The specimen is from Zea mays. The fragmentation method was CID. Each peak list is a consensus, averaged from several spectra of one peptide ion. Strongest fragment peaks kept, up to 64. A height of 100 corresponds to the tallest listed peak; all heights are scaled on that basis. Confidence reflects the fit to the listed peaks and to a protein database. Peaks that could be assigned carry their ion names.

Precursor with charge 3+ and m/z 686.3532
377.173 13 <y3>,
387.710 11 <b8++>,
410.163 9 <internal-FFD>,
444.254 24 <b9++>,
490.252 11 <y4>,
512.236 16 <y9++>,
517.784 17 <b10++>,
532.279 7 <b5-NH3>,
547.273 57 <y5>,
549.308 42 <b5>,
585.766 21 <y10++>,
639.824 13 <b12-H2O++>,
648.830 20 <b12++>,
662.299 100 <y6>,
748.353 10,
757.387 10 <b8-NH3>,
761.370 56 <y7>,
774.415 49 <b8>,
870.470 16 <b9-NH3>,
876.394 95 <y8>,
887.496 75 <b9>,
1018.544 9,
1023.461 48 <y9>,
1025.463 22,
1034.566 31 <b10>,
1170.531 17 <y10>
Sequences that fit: {"QVAHIPGALFFDVDGISDR": "99%"}
Elemental formula: C93H141N25O28
Theoretical neutral mass: 2056.0378 Da
Share of listed intensity explained: 95%
Backbone bonds with an ion: 10 of 18
Residues whose order the peaks leave open: Q1-I5, P6-A8, S17-R19